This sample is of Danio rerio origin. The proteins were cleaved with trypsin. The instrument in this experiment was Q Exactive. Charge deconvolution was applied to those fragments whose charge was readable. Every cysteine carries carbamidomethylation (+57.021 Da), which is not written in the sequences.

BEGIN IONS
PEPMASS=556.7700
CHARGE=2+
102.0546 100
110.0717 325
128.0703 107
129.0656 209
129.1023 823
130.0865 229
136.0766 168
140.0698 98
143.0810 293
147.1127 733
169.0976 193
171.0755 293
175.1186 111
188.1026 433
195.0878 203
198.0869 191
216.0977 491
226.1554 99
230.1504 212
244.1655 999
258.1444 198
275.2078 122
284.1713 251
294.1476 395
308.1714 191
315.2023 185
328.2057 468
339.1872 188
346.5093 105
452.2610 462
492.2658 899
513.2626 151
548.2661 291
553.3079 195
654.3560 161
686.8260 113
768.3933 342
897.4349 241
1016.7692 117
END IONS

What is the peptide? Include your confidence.
NTENTTPAHK
Estimated probability: 99%

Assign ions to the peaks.
147.11 y1 +K
284.17 y2 +H
452.26 y4 +PA
553.31 y5 +T
654.36 y6 +T
768.39 y7 +N
897.43 y8 +E
216.10 b2 +NT
129.10 y1-H2O
130.09 y1-NH3
198.09 b2-H2O
188.10 a2
102.05 imm(E)
110.07 imm(H)

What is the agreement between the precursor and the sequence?
Using the theoretical m/z of 556.7702, one obtains an error of -0.3 ppm.